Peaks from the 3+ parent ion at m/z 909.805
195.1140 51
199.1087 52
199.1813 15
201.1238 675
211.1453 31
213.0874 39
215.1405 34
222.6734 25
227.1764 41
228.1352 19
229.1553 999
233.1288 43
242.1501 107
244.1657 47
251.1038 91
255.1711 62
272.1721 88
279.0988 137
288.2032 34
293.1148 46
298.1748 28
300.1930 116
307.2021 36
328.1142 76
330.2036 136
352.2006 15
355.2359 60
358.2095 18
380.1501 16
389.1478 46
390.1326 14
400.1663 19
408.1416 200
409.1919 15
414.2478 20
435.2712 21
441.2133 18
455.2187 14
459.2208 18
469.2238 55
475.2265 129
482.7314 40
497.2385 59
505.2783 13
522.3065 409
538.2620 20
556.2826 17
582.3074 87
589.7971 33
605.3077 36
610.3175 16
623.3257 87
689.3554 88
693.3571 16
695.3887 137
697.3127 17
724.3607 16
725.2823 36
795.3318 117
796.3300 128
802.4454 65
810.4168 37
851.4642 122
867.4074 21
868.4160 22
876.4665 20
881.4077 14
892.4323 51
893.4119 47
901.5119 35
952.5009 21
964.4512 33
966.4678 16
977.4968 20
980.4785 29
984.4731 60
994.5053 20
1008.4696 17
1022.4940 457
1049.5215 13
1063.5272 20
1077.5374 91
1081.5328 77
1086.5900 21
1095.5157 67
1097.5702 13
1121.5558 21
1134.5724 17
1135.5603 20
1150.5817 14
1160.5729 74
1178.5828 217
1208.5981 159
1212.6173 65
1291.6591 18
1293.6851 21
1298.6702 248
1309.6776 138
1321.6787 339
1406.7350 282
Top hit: SLVPDDPYHALLPPPYTPSSHLTPL - very strong
PTMs: none | Molecular formula: C128H191N29O37 | Theoretical neutral mass: 2726.3956 Da | Bond coverage: 12 of 24 | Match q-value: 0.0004 | From protein: BCAS2 protein (SMACR_03234, A0A8S8ZWN6) | Position in protein: 35-59 | Observed mass: 2726.393 Da
Peak identities: y2 (229.1553), y3 (330.2036), y8 (851.4642), y11 (1212.6173), y12 (1309.6776), y13 (1406.7350), b2 (201.1238), b3 (300.1930), b7 (724.3607), b10 (1095.5157), b11 (1208.5981), b12 (1321.6787), b24 2+ (1298.6702), y2-H2O (211.1453), y10-H2O (1097.5702), y12-H2O (1291.6591), a12 (1293.6851), internal PP (195.1140), internal TP (199.1087), internal LL-CO (199.1813), internal PD (213.0874), internal LT (215.1405), internal LL (227.1764), internal PDD (328.1142), internal HLT (352.2006), internal HALL (435.2712), internal PYHA (469.2238), internal PYHAL (582.3074), internal PYHALL (695.3887)

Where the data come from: Species of origin: Sordaria macrospora. Recorded for this sample: material: mycelium, biotin affinity-enriched proteins; medium: Biomalt maize medium. enzyme=trypsin. The instrument was Q Exactive HF. The peak lists were processed by MaxQuant, which moves fragments of known charge to their 1+ m/z.